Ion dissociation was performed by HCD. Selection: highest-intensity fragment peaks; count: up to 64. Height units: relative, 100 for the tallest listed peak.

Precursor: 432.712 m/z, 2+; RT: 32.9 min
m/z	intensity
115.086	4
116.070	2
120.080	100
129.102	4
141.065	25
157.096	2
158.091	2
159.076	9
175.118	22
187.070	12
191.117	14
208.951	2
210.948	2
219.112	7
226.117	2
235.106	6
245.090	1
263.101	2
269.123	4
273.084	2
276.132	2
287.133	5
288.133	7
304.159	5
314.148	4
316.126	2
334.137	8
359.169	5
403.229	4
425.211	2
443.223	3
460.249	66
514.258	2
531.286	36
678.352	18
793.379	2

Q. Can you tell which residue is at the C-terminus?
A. R = arginine.

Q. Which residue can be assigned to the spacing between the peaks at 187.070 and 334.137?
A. Here the gap is 147.067, a match for phenylalanine (F) with its residue mass of 147.068.

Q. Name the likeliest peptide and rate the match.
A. ADFAGVER (confidence 99%)

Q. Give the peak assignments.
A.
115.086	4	?
116.070	2	?
120.080	100	Imm-F
129.102	4	internal-GV-CO
141.065	25	?
157.096	2	internal-GV
158.091	2	y1-NH3
159.076	9	a2
175.118	22	y1
187.070	12	b2
191.117	14	internal-FA-CO
208.951	2	?
210.948	2	?
219.112	7	internal-FA
226.117	2	?
235.106	6	internal-DF-CO
245.090	1	?
263.101	2	internal-DF
269.123	4	?
273.084	2	?
276.132	2	internal-FAG
287.133	5	y2-NH3
288.133	7	?
304.159	5	y2
314.148	4	?
316.126	2	b3-H2O
334.137	8	b3
359.169	5	?
403.229	4	y3
425.211	2	?
443.223	3	y4-NH3
460.249	66	y4
514.258	2	y5-NH3
531.286	36	y5
678.352	18	y6
793.379	2	y7

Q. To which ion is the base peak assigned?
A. The signal at m/z 120.080 corresponds to Imm-F, namely the immonium ion of phenylalanine.